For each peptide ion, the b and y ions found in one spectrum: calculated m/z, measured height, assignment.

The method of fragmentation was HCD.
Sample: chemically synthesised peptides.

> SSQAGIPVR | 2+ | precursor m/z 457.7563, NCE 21
Masse 175.071, Int. 140 <b2>
Masse 175.119, Int. 50 <y1>
Masse 303.130, Int. 230 <b3>
Masse 370.724, Int. 420 <y7^2+>
Masse 371.240, Int. 940 <y3>
Masse 374.167, Int. 340 <b4>
Masse 414.240, Int. 70 <y8^2+>
Masse 431.188, Int. 80 <b5>
Masse 484.324, Int. 110 <y4>
Masse 541.346, Int. 1000 <y5>
Masse 544.273, Int. 140 <b6>
Masse 612.383, Int. 880 <y6>
Masse 740.441, Int. 150 <y7>

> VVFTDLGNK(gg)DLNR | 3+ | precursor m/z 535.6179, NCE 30
Masse 175.119, Int. 240 <y1>
Masse 199.144, Int. 520 <b2>
Masse 289.162, Int. 170 <y2>
Masse 380.209, Int. 70 <y5^2+>
Masse 402.246, Int. 270 <y3>
Masse 437.230, Int. 80 <y6^2+>
Masse 465.741, Int. 170 <y7^2+>
Masse 517.273, Int. 530 <y4>
Masse 522.283, Int. 370 <y8^2+>
Masse 579.797, Int. 420 <y9^2+>
Masse 630.321, Int. 510 <y10^2+>
Masse 703.855, Int. 1000 <y11^2+>
Masse 753.389, Int. 150 <y12^2+>
Masse 759.411, Int. 230 <y5>
Masse 873.454, Int. 300 <y6>
Masse 930.475, Int. 1000 <y7>
Masse 1043.559, Int. 230 <y8>
Masse 1158.586, Int. 240 <y9>
Masse 1259.634, Int. 60 <y10>

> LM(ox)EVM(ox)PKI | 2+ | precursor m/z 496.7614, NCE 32
Masse 132.102, Int. 60 <y1>
Masse 260.197, Int. 160 <y2>
Masse 261.127, Int. 380 <b2>
Masse 357.250, Int. 1000 <y3>
Masse 390.169, Int. 150 <b3>
Masse 431.214, Int. 20 <b7^2+>
Masse 440.219, Int. 250 <y7^2+>
Masse 489.238, Int. 130 <b4>
Masse 504.285, Int. 260 <y4>
Masse 603.353, Int. 240 <y5>
Masse 636.273, Int. 80 <b5>
Masse 732.396, Int. 900 <y6>
Masse 861.421, Int. 40 <b7>
Masse 879.431, Int. 460 <y7>

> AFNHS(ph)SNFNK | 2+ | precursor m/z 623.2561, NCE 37
Masse 147.113, Int. 990 <y1>
Masse 219.113, Int. 470 <b2>
Masse 261.156, Int. 1000 <y2>
Masse 408.224, Int. 140 <y3>
Masse 457.182, Int. 260 <y7^2+>
Masse 470.215, Int. 230 <b4>
Masse 609.299, Int. 350 <y5>
Masse 838.288, Int. 410 <b7>
Masse 913.356, Int. 140 <y7>

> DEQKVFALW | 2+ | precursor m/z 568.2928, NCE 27
Masse 205.097, Int. 1000 <y1>
Masse 245.077, Int. 90 <b2>
Masse 318.181, Int. 350 <y2>
Masse 373.135, Int. 60 <b3>
Masse 409.706, Int. 70 <b7^2+>
Masse 501.230, Int. 50 <b4>
Masse 600.299, Int. 100 <b5>
Masse 747.367, Int. 110 <b6>
Masse 763.450, Int. 80 <y6>
Masse 818.404, Int. 460 <b7>
Masse 891.509, Int. 100 <y7>
Masse 931.488, Int. 690 <b8>

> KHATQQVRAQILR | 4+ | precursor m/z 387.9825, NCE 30
Masse 169.103, Int. 20 <b3^2+>
Masse 175.119, Int. 280 <y1>
Masse 219.627, Int. 60 <b4^2+>
Masse 232.126, Int. 10 <b6^3+>
Masse 266.161, Int. 90 <b2>
Masse 283.656, Int. 60 <b5^2+>
Masse 288.203, Int. 320 <y2>
Masse 337.198, Int. 100 <b3>
Masse 378.746, Int. 340 <y6^2+>
Masse 401.287, Int. 160 <y3>
Masse 428.280, Int. 770 <y7^2+>
Masse 438.246, Int. 90 <b4>
Masse 474.276, Int. 60 <y12^3+>
Masse 492.309, Int. 1000 <y8^2+>
Masse 529.346, Int. 40 <y4>
Masse 556.338, Int. 230 <y9^2+>
Masse 566.305, Int. 100 <b5>
Masse 574.818, Int. 30 <b10^2+>
Masse 600.383, Int. 90 <y5>
Masse 606.862, Int. 60 <y10^2+>
Masse 642.381, Int. 40 <y11^2+>
Masse 694.363, Int. 20 <b6>

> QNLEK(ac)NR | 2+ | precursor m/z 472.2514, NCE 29
Masse 175.119, Int. 510 <y1>
Masse 243.109, Int. 180 <b2>
Masse 289.162, Int. 410 <y2>
Masse 351.201, Int. 80 <y5^2+>
Masse 356.193, Int. 60 <b3>
Masse 459.267, Int. 900 <y3>
Masse 588.310, Int. 1000 <y4>
Masse 701.394, Int. 720 <y5>
Masse 815.437, Int. 250 <y6>

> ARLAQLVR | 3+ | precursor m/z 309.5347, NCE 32
Masse 175.119, Int. 950 <y1>
Masse 228.146, Int. 1000 <b2>
Masse 274.187, Int. 768 <y2>
Masse 327.208, Int. 20 <b6^2+>
Masse 341.230, Int. 535 <b3>
Masse 387.271, Int. 646 <y3>
Masse 412.267, Int. 565 <b4>
Masse 515.330, Int. 91 <y4>
Masse 540.325, Int. 202 <b5>

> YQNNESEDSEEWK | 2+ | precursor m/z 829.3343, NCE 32
Masse 147.113, Int. 200 <y1>
Masse 292.129, Int. 800 <b2>
Masse 333.192, Int. 578 <y2>
Masse 406.172, Int. 89 <b3>
Masse 462.235, Int. 178 <y3>
Masse 591.277, Int. 156 <y4>
Masse 649.258, Int. 111 <b5>
Masse 678.309, Int. 444 <y5>
Masse 793.336, Int. 378 <y6>
Masse 922.379, Int. 267 <y7>
Masse 1009.411, Int. 867 <y8>
Masse 1138.453, Int. 289 <y9>
Masse 1252.496, Int. 333 <y10>
Masse 1366.539, Int. 1000 <y11>

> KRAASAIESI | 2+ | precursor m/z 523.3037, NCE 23
Masse 132.102, Int. 130 <y1>
Masse 219.134, Int. 660 <y2>
Masse 285.203, Int. 10 <b2>
Masse 348.177, Int. 150 <y3>
Masse 349.719, Int. 100 <b7^2+>
Masse 414.240, Int. 670 <b8^2+>
Masse 427.278, Int. 30 <b4>
Masse 457.756, Int. 1000 <b9^2+>
Masse 461.261, Int. 20 <y4>
Masse 514.310, Int. 630 <b5>
Masse 585.347, Int. 90 <b6>
Masse 698.431, Int. 420 <b7>
Masse 827.473, Int. 580 <b8>
Masse 914.505, Int. 80 <b9>
Masse 917.505, Int. 10 <y9>

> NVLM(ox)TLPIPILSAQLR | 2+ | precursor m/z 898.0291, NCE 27
Masse 214.119, Int. 60 <b2>
Masse 327.203, Int. 70 <b3>
Masse 474.238, Int. 60 <b4>
Masse 574.331, Int. 30 <y5>
Masse 575.286, Int. 70 <b5>
Masse 687.415, Int. 20 <y6>
Masse 688.370, Int. 90 <b6>
Masse 791.473, Int. 20 <y14^2+>
Masse 897.552, Int. 230 <y8>
Masse 1010.636, Int. 20 <y9>
Masse 1107.688, Int. 1000 <y10>
Masse 1220.772, Int. 90 <y11>
Masse 1321.820, Int. 110 <y12>
Masse 1468.856, Int. 50 <y13>

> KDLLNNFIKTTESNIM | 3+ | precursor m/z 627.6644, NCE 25
Masse 150.058, Int. 350 <y1>
Masse 263.142, Int. 90 <y2>
Masse 349.695, Int. 20 <b6^2+>
Masse 357.213, Int. 30 <b3>
Masse 423.229, Int. 40 <b7^2+>
Masse 470.297, Int. 50 <b4>
Masse 479.771, Int. 10 <b8^2+>
Masse 644.867, Int. 20 <b11^2+>
Masse 698.383, Int. 50 <b6>
Masse 709.388, Int. 70 <b12^2+>
Masse 752.904, Int. 70 <b13^2+>
Masse 809.925, Int. 1000 <b14^2+>
Masse 845.452, Int. 50 <b7>
Masse 866.467, Int. 370 <b15^2+>
Masse 958.536, Int. 80 <b8>

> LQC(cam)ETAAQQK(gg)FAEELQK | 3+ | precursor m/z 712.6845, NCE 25
Masse 147.113, Int. 130 <y1>
Masse 242.150, Int. 480 <b2>
Masse 275.171, Int. 60 <y2>
Masse 402.181, Int. 90 <b3>
Masse 517.298, Int. 70 <y4>
Masse 617.825, Int. 50 <y9^2+>
Masse 636.804, Int. 60 <b10^2+>
Masse 646.341, Int. 150 <y5>
Masse 717.378, Int. 290 <y6>
Masse 752.891, Int. 90 <y12^2+>
Masse 774.345, Int. 80 <b7>
Masse 803.415, Int. 150 <y13^2+>
Masse 864.446, Int. 290 <y7>
Masse 867.936, Int. 140 <y14^2+>
Masse 947.952, Int. 1000 <y15^2+>
Masse 1106.584, Int. 150 <y8>
Masse 1234.643, Int. 90 <y9>
Masse 1362.701, Int. 60 <y10>

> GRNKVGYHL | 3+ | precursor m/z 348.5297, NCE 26
Masse 132.102, Int. 180 <y1>
Masse 214.130, Int. 120 <b2>
Masse 228.638, Int. 60 <b4^2+>
Masse 269.161, Int. 800 <y2>
Masse 278.172, Int. 480 <b5^2+>
Masse 294.661, Int. 40 <y5^2+>
Masse 328.173, Int. 200 <b3>
Masse 388.214, Int. 70 <b7^2+>
Masse 432.224, Int. 80 <y3>
Masse 456.268, Int. 970 <b4>
Masse 456.744, Int. 1000 <b8^2+>
Masse 489.246, Int. 1000 <y4>
Masse 555.336, Int. 20 <b5>
Masse 588.314, Int. 200 <y5>
Masse 612.358, Int. 20 <b6>
Masse 775.421, Int. 50 <b7>